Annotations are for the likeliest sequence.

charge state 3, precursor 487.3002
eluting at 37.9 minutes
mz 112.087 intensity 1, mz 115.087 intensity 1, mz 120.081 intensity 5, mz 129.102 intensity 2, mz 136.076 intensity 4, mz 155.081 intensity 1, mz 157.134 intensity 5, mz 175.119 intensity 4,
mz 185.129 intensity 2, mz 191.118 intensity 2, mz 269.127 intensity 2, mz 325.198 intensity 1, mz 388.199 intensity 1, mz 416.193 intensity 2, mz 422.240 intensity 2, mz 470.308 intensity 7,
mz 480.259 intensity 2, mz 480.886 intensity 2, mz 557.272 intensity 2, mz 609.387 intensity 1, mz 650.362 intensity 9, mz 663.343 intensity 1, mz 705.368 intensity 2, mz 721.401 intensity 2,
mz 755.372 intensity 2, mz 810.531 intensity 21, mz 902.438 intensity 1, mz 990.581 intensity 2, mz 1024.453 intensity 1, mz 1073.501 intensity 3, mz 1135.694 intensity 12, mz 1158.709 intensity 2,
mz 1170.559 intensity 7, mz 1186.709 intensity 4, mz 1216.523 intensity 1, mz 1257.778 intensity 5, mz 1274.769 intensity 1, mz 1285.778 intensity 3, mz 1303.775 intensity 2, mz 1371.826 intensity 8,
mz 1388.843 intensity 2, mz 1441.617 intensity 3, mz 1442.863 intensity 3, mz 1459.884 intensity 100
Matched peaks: 175.12 [y1] | 470.31 [y4] | 810.53 [y7] | 1135.69 [y10] | 1388.84 [y12] | 325.20 [b3] | 650.36 [b6] | 721.40 [b7] | 990.58 [b9] | 1186.71 [b11] | 1285.78 [b12] | 609.39 [y5-NH3] | 1274.77 [y11-NH3] | 1371.83 [y12-NH3] | 1158.71 [a11] | 1257.78 [a12] | 1459.88 [p] | 112.09 [Imm-R-NH3]
Possible identities:
1. APRPIDALRPVVR - 99%
Mods: none
Theoretical neutral mass: 1458.8783 Da
Cleavages seen: 7 of 12
Taxon: Candida albicans
Stretches of unproven order: P2-R3, P4-D6, L8-R9, P10-V11

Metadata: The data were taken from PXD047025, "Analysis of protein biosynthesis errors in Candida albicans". Taxonomy: Candida albicans. Conditions of this sample: strain: T0; genotype: wild type; material: cells; medium: YPD; time: exponential phase (OD 1.0-1.5). Peptides were produced with trypsin as the protease. Instrument of acquisition: Q Exactive.